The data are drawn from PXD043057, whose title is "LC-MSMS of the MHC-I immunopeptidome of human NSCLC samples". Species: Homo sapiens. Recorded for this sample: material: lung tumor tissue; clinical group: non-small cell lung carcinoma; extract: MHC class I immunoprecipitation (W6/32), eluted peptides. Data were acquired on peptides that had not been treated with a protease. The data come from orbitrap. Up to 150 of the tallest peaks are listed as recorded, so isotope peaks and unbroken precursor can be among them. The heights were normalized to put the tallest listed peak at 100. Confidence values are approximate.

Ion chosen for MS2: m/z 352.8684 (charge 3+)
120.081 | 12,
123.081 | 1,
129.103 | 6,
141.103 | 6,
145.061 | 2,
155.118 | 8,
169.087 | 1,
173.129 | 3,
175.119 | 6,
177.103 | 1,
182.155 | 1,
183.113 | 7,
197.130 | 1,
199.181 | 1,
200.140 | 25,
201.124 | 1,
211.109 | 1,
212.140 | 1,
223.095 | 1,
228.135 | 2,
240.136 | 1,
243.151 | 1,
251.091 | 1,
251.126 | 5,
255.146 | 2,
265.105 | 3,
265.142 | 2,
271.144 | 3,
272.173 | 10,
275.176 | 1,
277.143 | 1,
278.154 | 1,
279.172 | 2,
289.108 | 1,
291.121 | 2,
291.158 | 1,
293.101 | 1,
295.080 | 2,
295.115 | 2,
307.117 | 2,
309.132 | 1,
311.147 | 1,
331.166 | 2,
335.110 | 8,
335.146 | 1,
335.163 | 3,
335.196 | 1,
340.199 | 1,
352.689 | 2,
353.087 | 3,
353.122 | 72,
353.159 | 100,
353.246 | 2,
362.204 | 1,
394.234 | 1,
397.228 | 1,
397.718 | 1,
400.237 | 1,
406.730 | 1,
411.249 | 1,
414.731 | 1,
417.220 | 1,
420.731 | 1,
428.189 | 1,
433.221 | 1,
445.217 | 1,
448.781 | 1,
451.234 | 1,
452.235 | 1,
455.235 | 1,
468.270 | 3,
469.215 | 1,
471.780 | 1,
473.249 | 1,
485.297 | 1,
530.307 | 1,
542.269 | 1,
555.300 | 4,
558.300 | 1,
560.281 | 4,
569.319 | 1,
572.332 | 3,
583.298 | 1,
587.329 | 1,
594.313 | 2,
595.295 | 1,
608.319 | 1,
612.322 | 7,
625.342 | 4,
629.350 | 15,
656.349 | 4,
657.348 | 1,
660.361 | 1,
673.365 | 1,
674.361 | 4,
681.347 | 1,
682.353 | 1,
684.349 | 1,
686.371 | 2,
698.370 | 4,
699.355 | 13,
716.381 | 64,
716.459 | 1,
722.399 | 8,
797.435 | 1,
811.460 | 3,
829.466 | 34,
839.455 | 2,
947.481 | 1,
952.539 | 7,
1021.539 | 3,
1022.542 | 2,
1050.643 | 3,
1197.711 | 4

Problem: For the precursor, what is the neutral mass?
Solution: Result 1055.583 Da; calc: (m/z − 1.00728) × 3.

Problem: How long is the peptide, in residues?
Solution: A total of 10 residues.

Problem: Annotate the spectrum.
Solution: y1+ 175.12 | y2+ 272.17 | y4+ 485.30 | y4++ 243.15 | y5+ 572.33 | y6+ 629.35 | y7+ 716.38 | y8+ 829.47 | y9++ 471.78 | b2+ 228.14 | y2-NH3+ 255.15 | y3-NH3+ 411.25 | y4-NH3+ 468.27 | y5-NH3+ 555.30 | y5-NH3++ 278.15 | y6-NH3+ 612.32 | y7-H2O+ 698.37 | y7-NH3+ 699.36 | y8-H2O+ 811.46 | b2-NH3+ 211.11 | a2+ 200.14 | internal SG 145.06 | internal IS-CO 173.13 | internal IS-H2O 183.11 | internal IS 201.12

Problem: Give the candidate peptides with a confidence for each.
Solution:
  NIISGSGRPR | 0.99